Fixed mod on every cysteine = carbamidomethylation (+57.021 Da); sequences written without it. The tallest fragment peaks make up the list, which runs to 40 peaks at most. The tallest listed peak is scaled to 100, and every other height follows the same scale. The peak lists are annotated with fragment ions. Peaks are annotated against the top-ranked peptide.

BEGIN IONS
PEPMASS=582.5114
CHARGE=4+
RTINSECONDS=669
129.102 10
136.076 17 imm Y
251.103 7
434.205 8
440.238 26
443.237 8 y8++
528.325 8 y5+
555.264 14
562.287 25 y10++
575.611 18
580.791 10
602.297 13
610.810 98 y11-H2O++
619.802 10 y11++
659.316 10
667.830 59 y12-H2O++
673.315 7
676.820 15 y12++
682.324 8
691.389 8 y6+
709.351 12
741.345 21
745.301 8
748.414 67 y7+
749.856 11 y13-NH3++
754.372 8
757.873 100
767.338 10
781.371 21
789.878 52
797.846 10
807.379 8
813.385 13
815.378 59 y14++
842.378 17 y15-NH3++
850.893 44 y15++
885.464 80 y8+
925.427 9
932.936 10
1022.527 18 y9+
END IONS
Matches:
- NADYYANYNDTHHGYGAKPR | very high
Mods: none
Calculated mass: 2326.0152 Da
Share of listed intensity explained: 57%
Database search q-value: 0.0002
Measured neutral mass: 2326.016 Da
Order taken from the database: N1-Y5, N7-Y8, G16-R20

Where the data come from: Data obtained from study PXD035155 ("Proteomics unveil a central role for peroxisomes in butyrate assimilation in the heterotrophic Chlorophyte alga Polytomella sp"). Sample organism: Polytomella sp. SAG 198.80. Sample conditions: strain: SAG 198.80; material: cells; medium: HAP medium with acetate (1 gC/L); time: exponential growth phase. Protease for the digest: trypsin. Tandem mass spectra were obtained on Q Exactive HF.